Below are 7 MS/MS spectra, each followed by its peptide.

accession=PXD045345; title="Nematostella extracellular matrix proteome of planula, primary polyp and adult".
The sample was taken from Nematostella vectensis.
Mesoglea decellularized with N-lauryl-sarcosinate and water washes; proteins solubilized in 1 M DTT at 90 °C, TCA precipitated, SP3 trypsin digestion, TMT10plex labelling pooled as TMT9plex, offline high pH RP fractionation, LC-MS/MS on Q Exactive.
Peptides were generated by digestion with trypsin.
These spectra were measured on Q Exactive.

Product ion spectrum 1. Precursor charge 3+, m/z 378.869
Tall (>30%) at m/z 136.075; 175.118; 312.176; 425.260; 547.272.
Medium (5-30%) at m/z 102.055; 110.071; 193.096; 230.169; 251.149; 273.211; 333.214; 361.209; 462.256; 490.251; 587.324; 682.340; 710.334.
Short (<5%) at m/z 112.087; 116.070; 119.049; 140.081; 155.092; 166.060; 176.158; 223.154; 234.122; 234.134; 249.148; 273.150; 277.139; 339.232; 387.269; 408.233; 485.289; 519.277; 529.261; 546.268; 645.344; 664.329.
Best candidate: (tmt)-MEGYLHR
Posterior probability: 0.99
Other possibilities: none
Calculated mass: 1133.5855 Da
Fragment ions: y1 175.118 | y2 312.176 | y3 425.260 | y5 645.344 | b1 361.209 | b2 490.251 | b3 547.272 | b4 710.334 | y3-17 408.233 | b3-18 529.261 | a1 333.214 | a2 462.256 | a3 519.277 | a4 682.340 | internal LH-28 223.154 | internal LH 251.149 | immonium E 102.055 | immonium H 110.071 | immonium R-17 112.087 | immonium Y 136.075 | whole tag 230.169

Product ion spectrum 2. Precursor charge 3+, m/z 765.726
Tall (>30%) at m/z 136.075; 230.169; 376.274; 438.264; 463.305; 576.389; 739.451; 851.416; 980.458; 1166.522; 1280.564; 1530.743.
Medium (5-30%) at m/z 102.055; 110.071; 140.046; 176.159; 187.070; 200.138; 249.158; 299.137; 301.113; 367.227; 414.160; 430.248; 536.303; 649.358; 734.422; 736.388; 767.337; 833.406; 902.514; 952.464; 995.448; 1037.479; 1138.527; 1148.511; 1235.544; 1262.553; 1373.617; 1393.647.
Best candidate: (tmt)-HAPNSDEGENLYYISK(tmt)
Posterior probability: 0.99
Other possibilities: none
Calculated mass: 2294.1585 Da
Fragment ions: y1 376.274 | y2 463.305 | y3 576.389 | y4 739.451 | y5 902.514 | b1 367.227 | b2 438.264 | b4 649.358 | b5 736.388 | b6 851.416 | b7 980.458 | b8 1037.479 | b9 1166.522 | b10 1280.564 | b11 1393.647 | b6-18 833.406 | b9-18 1148.511 | b10-18 1262.553 | a7 952.464 | a9 1138.527 | internal EG 187.070 | internal GEN 301.113 | internal PNSD 414.160 | immonium E 102.055 | immonium H 110.071 | immonium Y 136.075 | whole tag 230.169

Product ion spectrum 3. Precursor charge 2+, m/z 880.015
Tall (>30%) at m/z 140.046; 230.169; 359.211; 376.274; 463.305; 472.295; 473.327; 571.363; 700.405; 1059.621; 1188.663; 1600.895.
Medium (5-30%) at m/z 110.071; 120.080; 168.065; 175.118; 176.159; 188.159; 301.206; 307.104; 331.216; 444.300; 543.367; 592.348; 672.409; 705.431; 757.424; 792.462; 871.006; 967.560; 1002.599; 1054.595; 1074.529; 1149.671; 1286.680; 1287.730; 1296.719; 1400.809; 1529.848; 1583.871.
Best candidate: (tmt)-EIVEGPLSLESK(tmt)
Posterior probability: 0.99
Other possibilities: none
Calculated mass: 1758.0181 Da
Fragment ions: y1 376.274 | y2 463.305 | y3 592.348 | y4 705.431 | y5 792.462 | y7 1002.599 | y8 1059.621 | y9 1188.663 | y10 1287.730 | y11 1400.809 | b1 359.211 | b2 472.295 | b3 571.363 | b4 700.405 | b5 757.424 | b7 967.560 | b8 1054.595 | b10 1296.719 | b9-18 1149.671 | a1 331.216 | a2 444.300 | a3 543.367 | a4 672.409 | prec-18^2 871.006 | whole tag 230.169

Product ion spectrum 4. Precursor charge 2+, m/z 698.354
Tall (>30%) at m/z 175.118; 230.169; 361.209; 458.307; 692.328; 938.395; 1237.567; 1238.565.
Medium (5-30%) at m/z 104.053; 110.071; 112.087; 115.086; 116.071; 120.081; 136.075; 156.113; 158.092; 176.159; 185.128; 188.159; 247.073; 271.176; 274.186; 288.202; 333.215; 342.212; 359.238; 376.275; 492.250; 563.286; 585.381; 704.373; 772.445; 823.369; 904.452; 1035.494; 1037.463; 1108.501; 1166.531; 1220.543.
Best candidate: (tmt)-MMAEMDVALR
Posterior probability: 0.99
Other possibilities: none
Calculated mass: 1394.6923 Da
Fragment ions: y1 175.118 | y2 288.202 | y3 359.238 | y4 458.307 | y6 704.373 | y8 904.452 | y9 1035.494 | b1 361.209 | b2 492.250 | b3 563.286 | b4 692.328 | b5 823.369 | b6 938.395 | b7 1037.463 | b8 1108.501 | y1-17 158.092 | y2-17 271.176 | y3-17 342.212 | a1 333.215 | internal AL 185.128 | internal MD 247.073 | immonium M 104.053 | immonium R-17 112.087 | whole tag 230.169

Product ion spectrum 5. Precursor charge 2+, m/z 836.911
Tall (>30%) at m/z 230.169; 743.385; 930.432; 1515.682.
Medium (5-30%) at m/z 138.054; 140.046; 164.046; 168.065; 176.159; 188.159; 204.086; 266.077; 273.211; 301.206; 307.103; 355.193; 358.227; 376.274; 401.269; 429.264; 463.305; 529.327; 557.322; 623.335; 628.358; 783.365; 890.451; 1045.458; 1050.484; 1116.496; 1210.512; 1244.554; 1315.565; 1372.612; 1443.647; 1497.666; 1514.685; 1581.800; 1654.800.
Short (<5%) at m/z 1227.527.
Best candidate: (tmt)-AGAQADFC(cam)C(cam)SK(tmt)
Posterior probability: 0.99
Other possibilities: none
Calculated mass: 1671.8115 Da
Fragment ions: y1 376.274 | y2 463.305 | y3 623.335 | y4 783.365 | y5 930.432 | y6 1045.458 | y7 1116.496 | y8 1244.554 | y10 1372.612 | b1 301.206 | b2 358.227 | b3 429.264 | b4 557.322 | b5 628.358 | b6 743.385 | b7 890.451 | b8 1050.484 | b9 1210.512 | y8-17 1227.527 | a1 273.211 | a3 401.269 | a4 529.327 | whole tag 230.169

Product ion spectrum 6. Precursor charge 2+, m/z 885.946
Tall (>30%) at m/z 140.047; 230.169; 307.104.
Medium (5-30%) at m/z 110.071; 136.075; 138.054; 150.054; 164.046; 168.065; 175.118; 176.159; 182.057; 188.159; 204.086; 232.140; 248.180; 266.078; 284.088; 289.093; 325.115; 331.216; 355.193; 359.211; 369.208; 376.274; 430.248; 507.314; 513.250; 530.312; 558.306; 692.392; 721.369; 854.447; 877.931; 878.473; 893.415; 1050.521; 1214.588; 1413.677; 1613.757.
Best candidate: (tmt)-EAQYGDWGQMK(tmt)
Posterior probability: 0.99
Other possibilities: none
Calculated mass: 1769.8813 Da
Fragment ions: y1 376.274 | y2 507.314 | y4 692.392 | y5 878.473 | y7 1050.521 | b1 359.211 | b2 430.248 | b3 558.306 | b4 721.369 | b6 893.415 | a1 331.216 | a3 530.312 | immonium Y 136.075 | whole tag 230.169

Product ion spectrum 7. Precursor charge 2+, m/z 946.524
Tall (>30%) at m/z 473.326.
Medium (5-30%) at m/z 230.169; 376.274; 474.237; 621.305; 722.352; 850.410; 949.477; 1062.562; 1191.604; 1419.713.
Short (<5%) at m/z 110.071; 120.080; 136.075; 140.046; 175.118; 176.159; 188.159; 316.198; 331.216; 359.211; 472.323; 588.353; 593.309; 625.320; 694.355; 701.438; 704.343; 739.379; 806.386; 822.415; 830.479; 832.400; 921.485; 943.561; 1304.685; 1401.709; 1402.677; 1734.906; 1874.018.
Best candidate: (tmt)-EDFTQVLELDPK(tmt)
Posterior probability: 0.99
Other possibilities: none
Calculated mass: 1891.0344 Da
Fragment ions: y1 376.274 | y2 473.326 | y3 588.353 | y4 701.438 | y5 830.479 | y6 943.561 | b1 359.211 | b2 474.237 | b3 621.305 | b4 722.352 | b5 850.410 | b6 949.477 | b7 1062.562 | b8 1191.604 | b9 1304.685 | b10 1419.713 | b4-18 704.343 | b5-18 832.400 | b10-18 1401.709 | b10-17 1402.677 | a1 331.216 | a3 593.309 | a4 694.355 | a5 822.415 | a6 921.485 | immonium F 120.080 | whole tag 230.169